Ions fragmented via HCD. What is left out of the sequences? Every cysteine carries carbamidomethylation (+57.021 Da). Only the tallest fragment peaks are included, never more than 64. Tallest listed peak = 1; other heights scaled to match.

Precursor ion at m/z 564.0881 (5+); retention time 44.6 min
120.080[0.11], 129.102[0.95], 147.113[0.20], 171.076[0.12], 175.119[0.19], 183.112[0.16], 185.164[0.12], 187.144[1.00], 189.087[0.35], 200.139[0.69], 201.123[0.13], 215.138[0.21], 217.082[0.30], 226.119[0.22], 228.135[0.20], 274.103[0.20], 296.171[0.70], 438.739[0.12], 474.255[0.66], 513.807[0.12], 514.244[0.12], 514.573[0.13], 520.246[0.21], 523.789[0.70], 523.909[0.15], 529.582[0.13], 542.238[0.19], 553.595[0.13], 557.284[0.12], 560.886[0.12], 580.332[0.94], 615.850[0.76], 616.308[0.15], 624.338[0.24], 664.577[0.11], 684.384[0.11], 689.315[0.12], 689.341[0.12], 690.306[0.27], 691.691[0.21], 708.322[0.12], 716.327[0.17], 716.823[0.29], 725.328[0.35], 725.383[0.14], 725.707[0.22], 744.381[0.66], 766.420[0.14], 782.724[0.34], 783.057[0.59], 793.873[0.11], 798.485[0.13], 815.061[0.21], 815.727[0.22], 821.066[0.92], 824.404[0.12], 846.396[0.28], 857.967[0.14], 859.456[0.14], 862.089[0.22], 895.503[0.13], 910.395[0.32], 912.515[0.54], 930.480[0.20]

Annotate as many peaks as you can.
175.119 (y1); 296.171 (y4 2+); 438.739 (y7 2+); 474.255 (y8 2+); 523.789 (y9 2+); 580.332 (y10 2+); 615.850 (y11 2+); 684.384 (y12 2+); 624.338 (y16 3+); 691.691 (y18 3+); 744.381 (y20 3+); 782.724 (y21 3+); 821.066 (y22 3+); 725.328 (b13 2+); 529.582 (b14 3+); 689.341 (y5-NH3); 930.480 (y8-NH3); 226.119 (b2-NH3); 716.327 (b13-H2O 2+); 716.823 (b13-NH3 2+); 171.076 (int. TS-H2O); 189.087 (int. TS); 200.139 (int. NI-CO); 228.135 (int. NI); 274.103 (int. DGT); 783.057 (y21 3+ iso1)

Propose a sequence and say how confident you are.
KNIDDGTSDRPYSHALVAGIDRYPR
Probability: 0.99

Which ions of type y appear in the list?
y1, y4, y7, y8, y9, y10, y11, y12, y16, y18, y20, y21 and y22.

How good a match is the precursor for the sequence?
Theoretical m/z = 564.0873, thus error = +1.4 ppm.